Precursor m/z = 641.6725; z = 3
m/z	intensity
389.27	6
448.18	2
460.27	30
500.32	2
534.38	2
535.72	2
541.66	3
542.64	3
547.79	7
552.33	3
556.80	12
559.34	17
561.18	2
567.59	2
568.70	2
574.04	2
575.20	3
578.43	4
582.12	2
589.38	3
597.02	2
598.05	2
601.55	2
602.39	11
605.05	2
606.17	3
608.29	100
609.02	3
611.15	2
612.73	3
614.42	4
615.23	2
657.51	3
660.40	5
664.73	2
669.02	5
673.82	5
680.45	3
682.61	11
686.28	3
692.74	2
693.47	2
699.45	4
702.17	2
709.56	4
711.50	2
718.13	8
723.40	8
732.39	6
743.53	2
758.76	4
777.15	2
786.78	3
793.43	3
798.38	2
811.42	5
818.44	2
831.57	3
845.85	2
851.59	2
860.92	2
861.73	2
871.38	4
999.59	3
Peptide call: SLHTLFGDKLC[Trioxidation]TVATLR
Certainty: strong
Other contenders: none in contention
PTMs: trioxidation on C11; Elemental formula: C83H139N23O27S; Monoisotopic mass: 1921.9931 Da; Error: +1.3 ppm; Explained intensity: 32%; Bond coverage: 10 of 16; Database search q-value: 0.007; Taxon: Homo sapiens; Observed mass: 1921.996 Da; Residues the ladder does not order: S1-L5, G7-D8, L16-R17
Ion assignments: 389.27 [y3 +TLR], 460.27 [y4 +A], 559.34 [y5 +V], 660.40 [y6 +T], 811.42 [y7 +C[Trioxidation]], 552.33 [b5], 699.45 [b6 +F], 871.38 [b8 +GD], 999.59 [b9 +K], 556.80 [b10++ +L], 682.61 [b12++ +C[Trioxidation]T], 732.39 [b13++ +V], 818.44 [b15++ +AT], 723.40 [b13-H2O++]

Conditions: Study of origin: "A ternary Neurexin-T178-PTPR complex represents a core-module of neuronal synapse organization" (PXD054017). Organisms in this study: Mus musculus and Rattus norvegicus. The sample: material: brain membrane fraction; genotype: HA-NLGN1 knock-in; treatment: affinity purification with anti-HA-NLGN1; method: Orbitrap Elite, CID top10. Proteins were subjected to digestion with trypsin. MS2 resolution: low (0.5 m/z tolerance).